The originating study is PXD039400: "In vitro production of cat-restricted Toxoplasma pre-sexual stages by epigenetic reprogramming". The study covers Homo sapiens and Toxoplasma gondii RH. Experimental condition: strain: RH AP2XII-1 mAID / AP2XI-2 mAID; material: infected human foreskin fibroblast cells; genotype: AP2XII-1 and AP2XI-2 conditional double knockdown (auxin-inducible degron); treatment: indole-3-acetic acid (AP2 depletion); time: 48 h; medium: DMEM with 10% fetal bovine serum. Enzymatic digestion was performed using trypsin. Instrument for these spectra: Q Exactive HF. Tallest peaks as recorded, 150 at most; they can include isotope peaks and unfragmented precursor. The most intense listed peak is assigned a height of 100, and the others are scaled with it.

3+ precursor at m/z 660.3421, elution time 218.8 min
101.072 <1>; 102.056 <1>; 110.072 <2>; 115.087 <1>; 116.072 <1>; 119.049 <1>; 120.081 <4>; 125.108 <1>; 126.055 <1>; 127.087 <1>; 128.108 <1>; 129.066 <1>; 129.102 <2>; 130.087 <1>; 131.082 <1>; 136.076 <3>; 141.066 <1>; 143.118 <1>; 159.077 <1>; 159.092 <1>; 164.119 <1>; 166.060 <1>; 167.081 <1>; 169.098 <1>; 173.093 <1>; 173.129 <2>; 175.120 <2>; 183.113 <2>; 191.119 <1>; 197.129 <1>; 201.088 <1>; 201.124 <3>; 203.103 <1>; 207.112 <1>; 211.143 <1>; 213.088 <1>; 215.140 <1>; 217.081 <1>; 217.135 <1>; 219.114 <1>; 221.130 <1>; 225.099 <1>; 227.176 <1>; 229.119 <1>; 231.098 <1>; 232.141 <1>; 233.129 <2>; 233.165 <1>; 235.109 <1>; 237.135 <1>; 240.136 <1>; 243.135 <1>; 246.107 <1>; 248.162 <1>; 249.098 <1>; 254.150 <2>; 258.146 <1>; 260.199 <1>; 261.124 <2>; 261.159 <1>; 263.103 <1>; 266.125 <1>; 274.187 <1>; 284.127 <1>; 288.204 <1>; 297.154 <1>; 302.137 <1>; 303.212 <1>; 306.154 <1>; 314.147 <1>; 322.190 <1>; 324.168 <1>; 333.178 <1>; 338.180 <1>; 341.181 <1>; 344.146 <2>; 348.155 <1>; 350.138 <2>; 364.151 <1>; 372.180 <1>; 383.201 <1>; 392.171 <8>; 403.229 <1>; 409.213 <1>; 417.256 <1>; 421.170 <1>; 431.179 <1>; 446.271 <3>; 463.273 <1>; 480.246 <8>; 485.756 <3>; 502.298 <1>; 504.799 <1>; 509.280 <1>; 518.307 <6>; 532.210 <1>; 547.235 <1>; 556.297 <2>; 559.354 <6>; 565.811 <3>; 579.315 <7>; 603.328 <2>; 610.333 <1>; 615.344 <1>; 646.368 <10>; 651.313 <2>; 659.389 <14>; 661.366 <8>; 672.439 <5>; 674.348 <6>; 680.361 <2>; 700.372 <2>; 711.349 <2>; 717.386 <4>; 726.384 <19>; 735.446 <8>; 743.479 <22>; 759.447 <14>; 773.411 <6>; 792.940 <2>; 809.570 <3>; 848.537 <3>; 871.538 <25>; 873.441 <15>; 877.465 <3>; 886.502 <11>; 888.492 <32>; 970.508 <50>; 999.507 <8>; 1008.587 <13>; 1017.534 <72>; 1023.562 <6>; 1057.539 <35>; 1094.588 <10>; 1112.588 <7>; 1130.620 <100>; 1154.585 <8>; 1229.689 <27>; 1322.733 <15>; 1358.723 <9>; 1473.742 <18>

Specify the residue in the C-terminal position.
Arginine, i.e. R.

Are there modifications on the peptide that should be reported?
No, none to report.

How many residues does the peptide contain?
It contains 17 residues.

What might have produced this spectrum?
1) LSASFDEVLEELQTNKR | near certain, 99%

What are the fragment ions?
[(101.072, "imm Q"), (102.056, "imm E"), (120.081, "imm F"), (131.082, "int SA-CO"), (141.066, "int SA-H2O"), (159.077, "int SA"), (173.129, "a2"), (175.120, "y1"), (183.113, "b2-H2O"), (201.124, "b2"), (207.112, "int SF-CO"), (215.140, "int LE-CO"), (229.119, "int EV"), (235.109, "int SF"), (243.135, "int LE"), (246.107, "int SAS"), (254.150, "b3-H2O"), (263.103, "int FD"), (303.212, "y2"), (341.181, "b4-H2O"), (344.146, "int DEV"), (350.138, "int SFD"), (372.180, "int LEE"), (417.256, "y3"), (421.170, "int ASFD"), (509.280, "y8++"), (518.307, "y4"), (565.811, "y9++"), (615.344, "y10++"), (646.368, "y5"), (759.447, "y6"), (888.492, "y7"), (999.507, "y8-H2O"), (1017.534, "y8"), (1130.620, "y9"), (1229.689, "y10"), (1358.723, "y11"), (1473.742, "y12")]
Likely also present: YPSPFFVFGEK (2+, m/z 659.33): b2 261.124, y3 333.178, b3 348.155, y4 480.246, y5 579.315, y6 726.384, y8 970.508, y9 1057.539, y10 1154.585